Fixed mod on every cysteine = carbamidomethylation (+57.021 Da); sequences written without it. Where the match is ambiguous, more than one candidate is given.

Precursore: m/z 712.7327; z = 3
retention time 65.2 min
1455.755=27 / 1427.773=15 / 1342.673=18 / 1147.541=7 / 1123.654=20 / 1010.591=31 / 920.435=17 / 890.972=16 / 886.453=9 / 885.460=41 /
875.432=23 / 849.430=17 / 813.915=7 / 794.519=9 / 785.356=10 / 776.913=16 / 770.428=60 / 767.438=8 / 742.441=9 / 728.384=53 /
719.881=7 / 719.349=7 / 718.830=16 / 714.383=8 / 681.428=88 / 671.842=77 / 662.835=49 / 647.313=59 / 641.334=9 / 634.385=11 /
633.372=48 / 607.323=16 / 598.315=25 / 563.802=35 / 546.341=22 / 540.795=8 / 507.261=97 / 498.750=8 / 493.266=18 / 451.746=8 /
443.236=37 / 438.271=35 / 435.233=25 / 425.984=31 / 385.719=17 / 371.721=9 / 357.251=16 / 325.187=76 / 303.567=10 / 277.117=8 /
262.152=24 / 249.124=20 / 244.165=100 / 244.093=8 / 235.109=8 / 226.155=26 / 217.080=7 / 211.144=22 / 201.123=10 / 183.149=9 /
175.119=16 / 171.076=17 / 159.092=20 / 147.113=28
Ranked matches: {"RLYLSHN[+0.9840]QLSEIPLNLPK": "99%"}
PTMs: deamidation on N7; Molecular formula: C97H158N26O28; Calculated monoisotopic mass: 2135.1739 Da; Precursor error: +1.1 ppm; Intensity explained: 71%; Backbone bonds with an ion: 13 of 17; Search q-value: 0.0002; Observed mass: 2135.176 Da
Annotated peaks:
y2+: 244.165
b8++: 507.261
y6+: 681.428
b11++: 671.842
PLN internal: 325.187
b6+: 770.428
b12++: 728.384
b11-H2O++: 662.835
b5+: 633.372
b7+: 885.460
b7++: 443.236
IPLN internal: 438.271
b9++: 563.802
y9+: 1010.591
y1+: 147.113
b12+: 1455.755
y2-H2O+: 226.155
b10-H2O++: 598.315
IP internal: 211.144
b4+: 546.341
b11+: 1342.673
b6++: 385.719
b13++: 776.913
y3+: 357.251
b10++: 607.323
a12+: 1427.773
LS internal: 201.123
a6+: 742.441
IP-CO internal: 183.149
y7+: 794.519
N[+0.9840]Q internal: 244.093
b8-NH3++: 498.750
SE internal: 217.080
b12-NH3++: 719.881

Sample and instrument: Derived from Homo sapiens. Recorded for this sample: material: aortic valve leaflet; extract: 4 M guanidine hydrochloride extract (core matrisome), deglycosylated. The protease used was trypsin. Instrument: Q Exactive HF (fragmentation by HCD).